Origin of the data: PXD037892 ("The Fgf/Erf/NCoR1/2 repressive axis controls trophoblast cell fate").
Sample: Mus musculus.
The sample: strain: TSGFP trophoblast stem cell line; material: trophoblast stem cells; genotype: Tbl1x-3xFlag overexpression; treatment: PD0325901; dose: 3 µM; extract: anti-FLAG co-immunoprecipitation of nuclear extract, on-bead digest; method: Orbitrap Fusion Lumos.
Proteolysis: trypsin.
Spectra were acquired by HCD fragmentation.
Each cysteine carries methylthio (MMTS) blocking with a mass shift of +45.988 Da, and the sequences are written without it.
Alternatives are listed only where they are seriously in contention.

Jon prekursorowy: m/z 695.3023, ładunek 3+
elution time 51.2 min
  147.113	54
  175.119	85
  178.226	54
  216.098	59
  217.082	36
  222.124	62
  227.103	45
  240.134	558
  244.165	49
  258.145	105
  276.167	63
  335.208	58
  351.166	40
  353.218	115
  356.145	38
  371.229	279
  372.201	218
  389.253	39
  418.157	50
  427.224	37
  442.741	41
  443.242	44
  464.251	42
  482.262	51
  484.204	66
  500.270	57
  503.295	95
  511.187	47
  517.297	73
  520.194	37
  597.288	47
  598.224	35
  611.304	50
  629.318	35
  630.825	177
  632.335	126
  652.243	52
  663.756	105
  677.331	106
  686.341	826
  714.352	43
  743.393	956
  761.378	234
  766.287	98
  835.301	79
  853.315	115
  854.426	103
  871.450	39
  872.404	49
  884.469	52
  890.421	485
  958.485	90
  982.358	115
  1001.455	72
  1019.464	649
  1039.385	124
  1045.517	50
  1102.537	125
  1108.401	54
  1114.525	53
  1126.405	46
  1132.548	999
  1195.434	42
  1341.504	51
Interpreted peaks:
m/z 147.113: y(1)+ +K
m/z 517.297: y(4)+ +EQL
m/z 743.393: y(6)+ +PE
m/z 372.201: y(6)++
m/z 871.450: y(7)+ +Q
m/z 958.485: y(8)+ +S
m/z 1045.517: y(9)+ +S
m/z 1102.537: y(10)+ +G
m/z 652.243: b(6)+
m/z 766.287: b(7)+ +N
m/z 853.315: b(8)+ +S
m/z 982.358: b(9)+ +E
m/z 1039.385: b(10)+ +G
m/z 520.194: b(10)++
m/z 1126.405: b(11)+ +S
m/z 1341.504: b(13)+ +SQ
m/z 371.229: y(3)-NH3+
m/z 500.270: y(4)-NH3+
m/z 629.318: y(5)-NH3+
m/z 854.426: y(7)-NH3+
m/z 427.224: y(7)-H2O++
m/z 835.301: b(8)-H2O+
m/z 418.157: b(8)-H2O++
m/z 511.187: b(10)-H2O++
m/z 1108.401: b(11)-H2O+
m/z 1195.434: b(12)-H2O+
m/z 598.224: b(12)-H2O++
m/z 356.145: int. PEE
m/z 484.204: int. QPEE
m/z 597.288: int. PEEQL
Hits:
#1 KADSCTNSEGSSQPEEQLK: 99%
Mods: only the fixed ones
Molecular formula: C81H134N24O36S2
Monoisotopic mass: 2082.8834 Da
Mass error: +0.8 ppm
Share of listed intensity explained: 36%
Bonds covered: 10 of 18
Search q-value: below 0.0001
Protein match: Transcription factor 20 (Tcf20, Q9EPQ8)
Precursor neutral mass: 2082.885 Da
Order taken from the database: K1-T6, P14-E15, E16-L18
Looks chimeric with: EKLEEEENLTR, charge 2, m/z 695.35; its peaks: y(1)+ 175.119, b(2)+ 258.145, y(2)+ 276.167, y(3)+ 389.253, y(4)+ 503.295, y(5)+ 632.335, y(6)+ 761.378, y(7)+ 890.421, y(8)+ 1019.464, b(9)+ 1114.525, y(9)+ 1132.548